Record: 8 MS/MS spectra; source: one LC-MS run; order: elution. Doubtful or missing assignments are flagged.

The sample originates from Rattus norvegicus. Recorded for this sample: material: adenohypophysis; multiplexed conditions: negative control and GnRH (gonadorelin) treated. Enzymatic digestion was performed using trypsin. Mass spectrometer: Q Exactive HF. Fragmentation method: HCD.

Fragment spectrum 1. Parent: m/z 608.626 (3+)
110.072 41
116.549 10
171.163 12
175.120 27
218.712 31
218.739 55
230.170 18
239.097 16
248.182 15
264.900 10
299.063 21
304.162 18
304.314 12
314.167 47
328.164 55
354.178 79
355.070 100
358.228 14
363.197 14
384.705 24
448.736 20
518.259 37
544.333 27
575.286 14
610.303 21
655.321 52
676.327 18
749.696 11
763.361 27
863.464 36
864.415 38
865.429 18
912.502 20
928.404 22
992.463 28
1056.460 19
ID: (tmt)-C(cam)QHLQTSTM(ox)ETSR
Confidence in the match: probable
Source protein: Protein Shroom2 (Shroom2, Q7TP36)
Order not fixed by the main ion series: C1-Q2, T6-E10, T11-S12
Assignments:
110.072 41 Imm-H
116.549 10 ?
171.163 12 ?
175.120 27 y1
218.712 31 ?
218.739 55 ?
230.170 18 cleaved tag
239.097 16 ?
248.182 15 ?
264.900 10 ?
299.063 21 ?
304.162 18 ?
304.314 12 ?
314.167 47 ?
328.164 55 b3++
354.178 79 ?
355.070 100 ?
358.228 14 ?
363.197 14 y3
384.705 24 b4++
448.736 20 b5++
518.259 37 b2
544.333 27 ?
575.286 14 ?
610.303 21 ?
655.321 52 b3
676.327 18 y6-CH4SO
749.696 11 ?
763.361 27 y7-CH4SO
863.464 36 ?
864.415 38 ?
865.429 18 ?
912.502 20 ?
928.404 22 y8
992.463 28 y9-CH4SO
1056.460 19 y9

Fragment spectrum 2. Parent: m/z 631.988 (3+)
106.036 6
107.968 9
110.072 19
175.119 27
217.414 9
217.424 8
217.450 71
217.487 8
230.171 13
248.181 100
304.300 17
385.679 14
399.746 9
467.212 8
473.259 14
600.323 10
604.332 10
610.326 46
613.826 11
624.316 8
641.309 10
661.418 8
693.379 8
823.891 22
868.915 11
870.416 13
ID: no confident match

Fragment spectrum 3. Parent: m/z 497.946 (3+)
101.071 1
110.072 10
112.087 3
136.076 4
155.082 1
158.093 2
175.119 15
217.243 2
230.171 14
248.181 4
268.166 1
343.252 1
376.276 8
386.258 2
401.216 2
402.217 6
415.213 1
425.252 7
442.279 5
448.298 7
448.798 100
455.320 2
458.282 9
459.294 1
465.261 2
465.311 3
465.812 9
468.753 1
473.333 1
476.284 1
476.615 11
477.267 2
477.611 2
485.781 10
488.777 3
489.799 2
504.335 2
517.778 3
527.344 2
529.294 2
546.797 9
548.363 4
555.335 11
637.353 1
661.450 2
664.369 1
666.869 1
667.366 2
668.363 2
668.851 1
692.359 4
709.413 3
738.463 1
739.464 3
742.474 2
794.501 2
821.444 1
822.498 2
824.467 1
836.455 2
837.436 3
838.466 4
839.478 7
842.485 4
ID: no reliable match

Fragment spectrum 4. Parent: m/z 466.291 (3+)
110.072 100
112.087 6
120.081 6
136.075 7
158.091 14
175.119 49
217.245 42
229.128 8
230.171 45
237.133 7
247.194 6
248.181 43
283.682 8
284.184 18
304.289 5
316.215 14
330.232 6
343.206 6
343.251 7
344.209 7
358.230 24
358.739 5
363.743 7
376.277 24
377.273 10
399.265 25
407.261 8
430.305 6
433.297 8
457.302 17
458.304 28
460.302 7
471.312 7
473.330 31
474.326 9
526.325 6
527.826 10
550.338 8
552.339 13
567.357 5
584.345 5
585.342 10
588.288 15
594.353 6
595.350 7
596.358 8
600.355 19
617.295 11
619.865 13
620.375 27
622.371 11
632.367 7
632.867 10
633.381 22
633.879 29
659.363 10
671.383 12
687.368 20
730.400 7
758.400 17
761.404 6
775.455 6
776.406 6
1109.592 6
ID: (tmt)-QLPELNPK(tmt)
Confidence in the match: possible
Alternatives: (tmt)-LQEAPRPK(tmt), unlikely
Assignments under the best match:
110.072 100 ?
112.087 6 ?
120.081 6 ?
136.075 7 ?
158.091 14 ?
175.119 49 ?
217.245 42 ?
229.128 8 ?
230.171 45 cleaved tag
237.133 7 ?
247.194 6 ?
248.181 43 ?
283.682 8 ?
284.184 18 ?
304.289 5 ?
316.215 14 ?
330.232 6 a1
343.206 6 ?
343.251 7 ?
344.209 7 ?
358.230 24 b1
358.739 5 ?
363.743 7 ?
376.277 24 y1
377.273 10 ?
399.265 25 ?
407.261 8 ?
430.305 6 ?
433.297 8 ?
457.302 17 ?
458.304 28 ?
460.302 7 ?
471.312 7 b2
473.330 31 y2
474.326 9 ?
526.325 6 ?
527.826 10 ?
550.338 8 ?
552.339 13 ?
567.357 5 ?
584.345 5 ?
585.342 10 ?
588.288 15 ?
594.353 6 ?
595.350 7 ?
596.358 8 ?
600.355 19 ?
617.295 11 ?
619.865 13 ?
620.375 27 ?
622.371 11 ?
632.367 7 ?
632.867 10 ?
633.381 22 ?
633.879 29 ?
659.363 10 ?
671.383 12 ?
687.368 20 ?
730.400 7 ?
758.400 17 ?
761.404 6 ?
775.455 6 ?
776.406 6 ?
1109.592 6 ?

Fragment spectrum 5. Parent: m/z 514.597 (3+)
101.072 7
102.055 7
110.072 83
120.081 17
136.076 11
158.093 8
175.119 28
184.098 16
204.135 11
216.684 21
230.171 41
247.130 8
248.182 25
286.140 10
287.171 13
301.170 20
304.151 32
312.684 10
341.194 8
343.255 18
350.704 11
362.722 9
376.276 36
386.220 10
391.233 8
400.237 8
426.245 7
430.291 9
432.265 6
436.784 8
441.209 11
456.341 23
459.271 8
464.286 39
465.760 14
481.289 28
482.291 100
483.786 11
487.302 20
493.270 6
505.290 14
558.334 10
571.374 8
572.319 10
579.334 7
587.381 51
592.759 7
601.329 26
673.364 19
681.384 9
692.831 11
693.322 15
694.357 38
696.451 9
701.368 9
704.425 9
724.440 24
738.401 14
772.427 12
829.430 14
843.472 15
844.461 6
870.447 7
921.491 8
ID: none found

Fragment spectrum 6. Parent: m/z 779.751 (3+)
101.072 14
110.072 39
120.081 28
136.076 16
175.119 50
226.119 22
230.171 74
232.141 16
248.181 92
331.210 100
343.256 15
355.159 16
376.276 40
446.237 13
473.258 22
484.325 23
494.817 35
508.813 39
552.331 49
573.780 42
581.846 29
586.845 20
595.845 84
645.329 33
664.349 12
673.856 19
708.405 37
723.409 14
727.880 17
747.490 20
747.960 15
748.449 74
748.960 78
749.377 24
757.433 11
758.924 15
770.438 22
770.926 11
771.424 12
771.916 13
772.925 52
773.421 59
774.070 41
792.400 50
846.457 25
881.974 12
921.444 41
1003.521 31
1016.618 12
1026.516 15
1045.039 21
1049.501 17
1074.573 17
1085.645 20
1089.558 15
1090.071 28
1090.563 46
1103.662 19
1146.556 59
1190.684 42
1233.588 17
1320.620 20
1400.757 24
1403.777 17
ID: unidentified

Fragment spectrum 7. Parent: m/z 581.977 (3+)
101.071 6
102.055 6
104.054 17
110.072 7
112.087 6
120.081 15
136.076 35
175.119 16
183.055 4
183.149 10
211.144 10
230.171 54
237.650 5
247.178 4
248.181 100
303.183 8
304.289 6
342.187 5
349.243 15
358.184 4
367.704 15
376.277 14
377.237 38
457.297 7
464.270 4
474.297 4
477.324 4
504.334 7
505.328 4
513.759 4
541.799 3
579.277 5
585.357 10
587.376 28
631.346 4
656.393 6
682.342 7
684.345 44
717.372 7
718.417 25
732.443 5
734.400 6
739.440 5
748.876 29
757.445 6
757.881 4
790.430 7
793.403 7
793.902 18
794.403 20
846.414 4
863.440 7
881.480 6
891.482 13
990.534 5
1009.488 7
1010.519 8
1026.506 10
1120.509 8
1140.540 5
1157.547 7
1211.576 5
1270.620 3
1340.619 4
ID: unassigned

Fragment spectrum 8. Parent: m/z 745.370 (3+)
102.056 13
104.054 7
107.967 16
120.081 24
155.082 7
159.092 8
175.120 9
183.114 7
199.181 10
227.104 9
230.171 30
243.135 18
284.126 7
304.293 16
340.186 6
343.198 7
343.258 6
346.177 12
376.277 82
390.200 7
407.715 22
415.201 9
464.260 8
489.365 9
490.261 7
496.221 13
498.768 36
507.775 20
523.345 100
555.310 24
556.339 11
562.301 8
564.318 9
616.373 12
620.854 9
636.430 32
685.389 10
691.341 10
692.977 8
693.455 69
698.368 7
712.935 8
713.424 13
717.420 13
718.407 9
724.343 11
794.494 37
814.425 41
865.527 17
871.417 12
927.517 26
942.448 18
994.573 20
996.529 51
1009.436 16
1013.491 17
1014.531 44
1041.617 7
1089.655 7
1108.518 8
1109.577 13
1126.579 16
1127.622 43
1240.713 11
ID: (tmt)-SSSAEC(cam)SAVIAAFFEC(cam)LR
Confidence in the match: probable
Source protein: E3 ubiquitin-protein ligase listerin (Ltn1, F1M9Q3)
Order not fixed by the main ion series: S1-A4, C6-A8, F14-L17
Assignments:
102.056 13 Imm-E
104.054 7 ?
107.967 16 ?
120.081 24 Imm-F
155.082 7 ?
159.092 8 ?
175.120 9 y1
183.114 7 ?
199.181 10 ?
227.104 9 ?
230.171 30 cleaved tag
243.135 18 ?
284.126 7 ?
304.293 16 ?
340.186 6 ?
343.198 7 ?
343.258 6 ?
346.177 12 ?
376.277 82 ?
390.200 7 ?
407.715 22 ?
415.201 9 ?
464.260 8 ?
489.365 9 ?
490.261 7 ?
496.221 13 ?
498.768 36 ?
507.775 20 ?
523.345 100 ?
555.310 24 ?
556.339 11 ?
562.301 8 b4
564.318 9 ?
616.373 12 ?
620.854 9 ?
636.430 32 ?
685.389 10 ?
691.341 10 b5
692.977 8 ?
693.455 69 ?
698.368 7 ?
712.935 8 ?
713.424 13 ?
717.420 13 ?
718.407 9 ?
724.343 11 y5
794.494 37 ?
814.425 41 ?
865.527 17 ?
871.417 12 y6
927.517 26 ?
942.448 18 y7
994.573 20 ?
996.529 51 ?
1009.436 16 b8
1013.491 17 y8
1014.531 44 ?
1041.617 7 ?
1089.655 7 ?
1108.518 8 b9
1109.577 13 ?
1126.579 16 y9
1127.622 43 ?
1240.713 11 ?